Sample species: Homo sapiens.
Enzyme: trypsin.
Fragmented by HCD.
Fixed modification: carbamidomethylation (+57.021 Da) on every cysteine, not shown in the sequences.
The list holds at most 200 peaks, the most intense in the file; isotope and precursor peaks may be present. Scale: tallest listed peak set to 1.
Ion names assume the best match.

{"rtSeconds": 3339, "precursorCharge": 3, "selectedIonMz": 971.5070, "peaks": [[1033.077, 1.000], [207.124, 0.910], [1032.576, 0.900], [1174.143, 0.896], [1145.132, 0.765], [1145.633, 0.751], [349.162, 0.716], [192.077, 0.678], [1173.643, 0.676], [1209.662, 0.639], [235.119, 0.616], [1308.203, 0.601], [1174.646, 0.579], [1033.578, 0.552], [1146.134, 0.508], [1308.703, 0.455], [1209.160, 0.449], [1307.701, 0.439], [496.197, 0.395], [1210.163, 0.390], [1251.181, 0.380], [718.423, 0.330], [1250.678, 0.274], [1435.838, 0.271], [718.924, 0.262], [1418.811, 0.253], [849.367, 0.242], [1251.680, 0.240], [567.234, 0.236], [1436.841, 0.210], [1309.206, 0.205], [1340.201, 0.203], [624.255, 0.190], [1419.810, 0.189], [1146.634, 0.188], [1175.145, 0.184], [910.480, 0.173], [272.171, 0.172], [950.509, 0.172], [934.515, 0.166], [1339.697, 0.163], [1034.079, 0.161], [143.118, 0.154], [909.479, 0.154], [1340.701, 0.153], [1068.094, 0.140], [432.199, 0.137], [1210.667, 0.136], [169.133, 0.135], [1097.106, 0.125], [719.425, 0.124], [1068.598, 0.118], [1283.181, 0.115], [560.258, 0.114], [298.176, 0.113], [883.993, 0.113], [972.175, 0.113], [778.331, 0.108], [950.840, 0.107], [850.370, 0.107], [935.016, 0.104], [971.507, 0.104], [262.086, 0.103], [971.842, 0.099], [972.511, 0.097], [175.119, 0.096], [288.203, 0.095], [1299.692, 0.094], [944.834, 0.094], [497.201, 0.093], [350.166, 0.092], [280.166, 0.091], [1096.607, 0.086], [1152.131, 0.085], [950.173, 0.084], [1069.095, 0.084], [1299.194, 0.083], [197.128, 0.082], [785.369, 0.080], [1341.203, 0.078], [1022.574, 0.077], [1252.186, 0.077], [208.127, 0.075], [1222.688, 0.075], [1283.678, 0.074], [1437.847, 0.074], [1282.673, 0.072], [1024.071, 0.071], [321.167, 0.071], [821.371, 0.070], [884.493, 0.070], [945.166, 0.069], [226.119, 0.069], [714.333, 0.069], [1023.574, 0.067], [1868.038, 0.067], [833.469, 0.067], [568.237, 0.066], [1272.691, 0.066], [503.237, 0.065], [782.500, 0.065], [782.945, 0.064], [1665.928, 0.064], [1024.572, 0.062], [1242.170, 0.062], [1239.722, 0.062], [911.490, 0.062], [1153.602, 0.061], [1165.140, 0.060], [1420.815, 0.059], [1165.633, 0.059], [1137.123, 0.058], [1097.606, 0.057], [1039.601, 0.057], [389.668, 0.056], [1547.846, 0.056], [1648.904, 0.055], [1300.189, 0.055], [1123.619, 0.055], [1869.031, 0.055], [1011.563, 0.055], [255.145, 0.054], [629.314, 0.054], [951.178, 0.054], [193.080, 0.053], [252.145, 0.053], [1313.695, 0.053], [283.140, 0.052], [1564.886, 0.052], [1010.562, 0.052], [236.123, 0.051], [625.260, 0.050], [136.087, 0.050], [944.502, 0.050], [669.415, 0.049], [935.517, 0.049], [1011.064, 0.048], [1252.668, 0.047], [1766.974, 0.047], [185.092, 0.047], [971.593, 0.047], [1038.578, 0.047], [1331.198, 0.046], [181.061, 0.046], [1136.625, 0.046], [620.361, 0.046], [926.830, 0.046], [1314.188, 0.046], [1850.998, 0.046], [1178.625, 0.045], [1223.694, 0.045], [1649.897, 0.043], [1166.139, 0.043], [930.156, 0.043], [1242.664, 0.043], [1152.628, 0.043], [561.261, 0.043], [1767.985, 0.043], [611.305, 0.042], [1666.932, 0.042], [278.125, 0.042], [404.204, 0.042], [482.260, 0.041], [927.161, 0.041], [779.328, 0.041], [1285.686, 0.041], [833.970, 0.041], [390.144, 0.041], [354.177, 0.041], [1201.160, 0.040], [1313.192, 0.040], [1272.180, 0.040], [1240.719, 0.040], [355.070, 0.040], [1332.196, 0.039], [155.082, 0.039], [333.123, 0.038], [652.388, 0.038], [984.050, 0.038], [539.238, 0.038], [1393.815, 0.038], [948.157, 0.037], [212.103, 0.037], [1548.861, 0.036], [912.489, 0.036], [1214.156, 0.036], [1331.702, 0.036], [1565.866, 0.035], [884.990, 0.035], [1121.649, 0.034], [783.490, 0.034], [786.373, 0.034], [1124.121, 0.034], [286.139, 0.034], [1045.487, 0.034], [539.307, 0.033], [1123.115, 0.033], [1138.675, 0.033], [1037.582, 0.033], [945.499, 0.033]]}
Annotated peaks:
* 175.12 = y1
* 272.17 = y2
* 669.42 = y5
* 782.50 = y6
* 1039.60 = y8
* 1138.68 = y9
* 1239.72 = y10
* 620.36 = y10^2
* 1435.84 = y12
* 718.42 = y12^2
* 1564.89 = y13
* 782.95 = y13^2
* 1665.93 = y14
* 833.47 = y14^2
* 1766.97 = y15
* 883.99 = y15^2
* 1868.04 = y16
* 934.52 = y16^2
* 984.05 = y17^2
* 1032.58 = y18^2
* 1068.09 = y19^2
* 1096.61 = y20^2
* 1145.13 = y21^2
* 1173.64 = y22^2
* 1209.16 = y23^2
* 496.20 = b4
* 567.23 = b5
* 624.26 = b6
* 778.33 = b8
* 389.67 = b8^2
* 849.37 = b9
* 1045.49 = b11
* 255.15 = y2-NH3
* 539.31 = y4-NH3
* 652.39 = y5-NH3
* 1022.57 = y8-NH3
* 1121.65 = y9-NH3
* 1222.69 = y10-NH3
* 1418.81 = y12-NH3
* 1547.85 = y13-NH3
* 1648.90 = y14-NH3
* 1851.00 = y16-NH3
* 1136.63 = y21-NH3^2
* 1165.14 = y22-NH3^2
* 539.24 = a5
* 821.37 = a9
* 971.51 = precursor^3
* 155.08 = GP internal
* 169.13 = PV-CO internal
* 197.13 = PV internal
* 212.10 = GPG internal
* 226.12 = AGP internal
* 280.17 = PVT-H2O internal
* 283.14 = AGPG internal
* 298.18 = PVT internal
* 629.31 = PVTTTE internal
* 497.20 = b4 iso1
* 568.24 = b5 iso1
* 625.26 = b6 iso1
* 718.92 = y12^2 iso1
* 719.43 = y12^2 iso2
* 779.33 = b8 iso1
* 833.97 = y14^2 iso1
* 850.37 = b9 iso1
* 884.49 = y15^2 iso1
* 884.99 = y15^2 iso2
* 935.02 = y16^2 iso1
* 935.52 = y16^2 iso2
* 971.84 = precursor^3 iso1
* 972.18 = precursor^3 iso2
* 972.51 = precursor^3 iso3
* 1023.57 = y8-NH3 iso1
* 1024.57 = y8-NH3 iso2
* 1033.08 = y18^2 iso1
* 1033.58 = y18^2 iso2
* 1034.08 = y18^2 iso3
* 1068.60 = y19^2 iso1
* 1069.10 = y19^2 iso2
* 1097.11 = y20^2 iso1
* 1097.61 = y20^2 iso2
* 1137.12 = y21-NH3^2 iso1
* 1145.63 = y21^2 iso1
* 1146.13 = y21^2 iso2
* 1146.63 = y21^2 iso3
* 1165.63 = y22-NH3^2 iso1
* 1166.14 = y22-NH3^2 iso2
* 1174.14 = y22^2 iso1
* 1174.65 = y22^2 iso2
* 1175.15 = y22^2 iso3
* 1209.66 = y23^2 iso1
* 1210.16 = y23^2 iso2
* 1210.67 = y23^2 iso3
* 1223.69 = y10-NH3 iso1
* 1240.72 = y10 iso1
* 1419.81 = y12-NH3 iso1
* 1420.82 = y12-NH3 iso2
* 1436.84 = y12 iso1
* 1437.85 = y12 iso2
* 1548.86 = y13-NH3 iso1
* 1649.90 = y14-NH3 iso1
* 1666.93 = y14 iso1
* 1767.99 = y15 iso1
* 1869.03 = y16 iso1
Candidates, best first: {"[Acetyl]-AHNMAGPGAPVTTTEPVTVQEILQRPR": "confident"}
PTMs: acetylation on the N-terminus; Elemental formula: C125H206N38O40S; Error: +0.6 ppm; Explained intensity: 60%; Backbone bonds with an ion: 19 of 26; Source protein: Myosin-binding protein C, cardiac-type (MYBPC3, Q14896); Location: 946-972; Species: Homo sapiens; Precursor neutral mass: 2911.499 Da; Stretches of unproven order: A1-M4, P16-V17, Q20-E21, L23-R25